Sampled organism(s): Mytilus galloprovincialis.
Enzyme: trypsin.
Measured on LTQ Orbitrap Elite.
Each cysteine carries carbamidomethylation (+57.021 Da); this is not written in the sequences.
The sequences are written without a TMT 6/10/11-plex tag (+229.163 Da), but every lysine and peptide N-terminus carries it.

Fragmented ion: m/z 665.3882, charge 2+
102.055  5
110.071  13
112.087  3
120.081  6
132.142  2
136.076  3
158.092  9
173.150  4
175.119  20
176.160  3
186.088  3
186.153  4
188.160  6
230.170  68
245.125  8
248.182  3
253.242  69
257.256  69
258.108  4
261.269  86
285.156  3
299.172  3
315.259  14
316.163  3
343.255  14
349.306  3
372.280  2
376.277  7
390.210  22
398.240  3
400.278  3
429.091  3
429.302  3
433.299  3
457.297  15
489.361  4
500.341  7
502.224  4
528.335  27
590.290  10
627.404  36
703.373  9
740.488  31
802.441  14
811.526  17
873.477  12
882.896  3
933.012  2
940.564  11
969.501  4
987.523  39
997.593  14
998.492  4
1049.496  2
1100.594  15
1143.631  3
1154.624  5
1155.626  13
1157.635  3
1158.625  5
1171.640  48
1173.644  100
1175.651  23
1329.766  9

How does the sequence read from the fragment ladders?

The precursor is at m/z 665.3882, its charge is 2+, and its neutral mass is 1328.762 Da.

y-ion ladder, read starting at the C-terminus, from H2O plus a proton (19.018):
y1 175.119: +156.101 = R
y 390.210: +215.091 = perhaps N + T, or Q + S (order unknown)
y 590.290: +200.080 = perhaps A + E (order unknown)
y 703.373: +113.083 = L/I
y 802.441: +99.068 = V
y 873.477: +71.036 = A
y 987.523: +114.046 = N
Whole peptide (MH+) minus the last y ion: 342.25 = L/I with the terminal +229.16

b series, read from the N-terminus, starting from a proton (1.007):
b1 343.255: +342.248 = L/I with the terminal +229.16
b2 457.297: +114.042 = N
b3 528.335: +71.038 = A
b4 627.404: +99.069 = V
b5 740.488: +113.084 = L/I
b6 811.526: +71.038 = A
b7 940.564: +129.038 = E
b8 997.593: +57.029 = G
From the end of the b ladder to the whole peptide (MH+, less water): 314.17 = an unresolved gap

b 997.593 plus y 175.119 differs from the neutral mass plus two protons by 158.06 = perhaps A + S, or G + T (order unknown)

Sequence with mass gaps: LNAVLAEG{158.06}R. L stands for leucine or isoleucine, which have the same mass.

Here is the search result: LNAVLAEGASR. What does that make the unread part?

AS accounts for the 158.06 gap (calc. 158.069).
Total: 1328.762 Da calculated, 1328.762 Da from the precursor.

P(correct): 0.99
Matched peaks: [(102.06, "imm. E"), (112.09, "imm. R-NH3"), (158.09, "y1-NH3"), (175.12, "y1"), (230.17, "intact tag"), (245.13, "y2-NH3"), (258.11, "int AEG"), (285.16, "int NAV"), (315.26, "a1"), (316.16, "y3-NH3"), (343.26, "b1"), (390.21, "y4"), (398.24, "int NAVL"), (429.30, "a2"), (457.30, "b2"), (500.34, "a3"), (502.22, "y5-NH3"), (528.34, "b3"), (590.29, "y6"), (627.40, "b4"), (703.37, "y7"), (740.49, "b5"), (802.44, "y8"), (811.53, "b6"), (873.48, "y9"), (940.56, "b7"), (987.52, "y10"), (997.59, "b8"), (1329.77, "parent")]